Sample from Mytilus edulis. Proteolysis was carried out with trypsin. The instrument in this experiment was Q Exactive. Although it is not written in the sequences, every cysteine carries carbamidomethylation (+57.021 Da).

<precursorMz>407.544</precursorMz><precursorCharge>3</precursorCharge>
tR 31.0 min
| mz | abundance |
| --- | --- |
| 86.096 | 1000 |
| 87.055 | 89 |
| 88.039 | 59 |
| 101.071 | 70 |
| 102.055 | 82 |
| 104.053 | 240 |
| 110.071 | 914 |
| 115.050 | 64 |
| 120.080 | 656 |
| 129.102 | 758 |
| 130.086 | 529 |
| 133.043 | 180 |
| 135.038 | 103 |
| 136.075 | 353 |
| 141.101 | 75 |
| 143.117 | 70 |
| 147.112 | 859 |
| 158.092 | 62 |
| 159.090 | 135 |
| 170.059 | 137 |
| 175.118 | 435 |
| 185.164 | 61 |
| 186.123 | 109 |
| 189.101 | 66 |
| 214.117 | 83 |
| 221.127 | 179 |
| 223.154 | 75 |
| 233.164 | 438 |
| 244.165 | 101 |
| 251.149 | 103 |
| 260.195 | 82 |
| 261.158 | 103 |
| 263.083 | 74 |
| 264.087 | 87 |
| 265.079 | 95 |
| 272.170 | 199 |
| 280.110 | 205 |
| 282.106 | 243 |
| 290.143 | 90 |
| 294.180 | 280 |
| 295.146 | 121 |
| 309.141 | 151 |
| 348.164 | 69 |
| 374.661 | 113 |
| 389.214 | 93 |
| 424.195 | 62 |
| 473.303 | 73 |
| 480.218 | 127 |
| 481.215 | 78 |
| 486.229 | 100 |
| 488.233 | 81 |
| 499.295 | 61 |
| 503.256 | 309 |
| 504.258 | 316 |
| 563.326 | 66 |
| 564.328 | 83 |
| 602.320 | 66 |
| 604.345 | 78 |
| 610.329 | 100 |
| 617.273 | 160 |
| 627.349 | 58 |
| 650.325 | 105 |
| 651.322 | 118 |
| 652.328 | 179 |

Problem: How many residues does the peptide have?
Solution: Residue count: 10.

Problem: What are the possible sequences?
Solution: HLDNHMVNIK
ID confidence: 99%

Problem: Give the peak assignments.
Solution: 147.112 (y1); 260.195 (y2); 473.303 (y4); 604.345 (y5); 251.149 (b2); 480.218 (b4); 617.273 (b5); 309.141 (b5++); 374.661 (b6++); 424.195 (b7++); 481.215 (b8++); 129.102 (y1-H2O); 130.086 (y1-NH3); 348.164 (b3-H2O); 223.154 (a2); 86.096 (L/I immonium); 87.055 (N immonium); 88.039 (D immonium); 104.053 (M immonium); 110.071 (H immonium)

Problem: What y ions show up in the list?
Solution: y1, y2, y4 and y5.